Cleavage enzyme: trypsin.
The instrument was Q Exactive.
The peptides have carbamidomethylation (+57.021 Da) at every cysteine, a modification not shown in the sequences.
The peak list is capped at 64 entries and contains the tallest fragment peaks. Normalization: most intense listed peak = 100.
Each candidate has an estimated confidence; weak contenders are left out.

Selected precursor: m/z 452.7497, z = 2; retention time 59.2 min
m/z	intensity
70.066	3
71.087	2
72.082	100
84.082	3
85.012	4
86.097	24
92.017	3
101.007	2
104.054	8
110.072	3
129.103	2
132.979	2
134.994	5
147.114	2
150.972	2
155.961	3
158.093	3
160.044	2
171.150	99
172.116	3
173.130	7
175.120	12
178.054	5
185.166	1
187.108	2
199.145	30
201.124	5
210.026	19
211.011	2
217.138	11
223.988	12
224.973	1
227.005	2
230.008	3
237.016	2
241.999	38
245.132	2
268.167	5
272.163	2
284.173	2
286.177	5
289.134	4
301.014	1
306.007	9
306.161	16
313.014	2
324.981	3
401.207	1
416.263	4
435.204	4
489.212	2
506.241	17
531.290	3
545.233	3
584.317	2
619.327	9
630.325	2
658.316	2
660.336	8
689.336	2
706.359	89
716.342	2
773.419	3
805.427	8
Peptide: VVSLAEMR
Posterior probability: 99%
Elemental formula: C38H69N11O12S
Precursor mass error: +0.1 ppm
Fragment annotation:
mz,ion
175.12,y1
306.16,y2
435.20,y3
506.24,y4
619.33,y5
706.36,y6
805.43,y7
199.15,b2
286.18,b3
158.09,y1-NH3
289.13,y2-NH3
489.21,y4-NH3
689.34,y6-NH3
268.17,b3-H2O
171.15,a2
173.13,internal-SL-CO
187.11,internal-VS
201.12,internal-SL
272.16,internal-SLA
401.21,internal-SLAE
72.08,imm. V
86.10,imm. L/I
104.05,imm. M
Further peaks fit a co-eluting peptide: MLEDAGLR, 2+, precursor 452.73. Ions: b2 245.13, y4 416.26, y5 531.29, y6 660.34, y7 773.42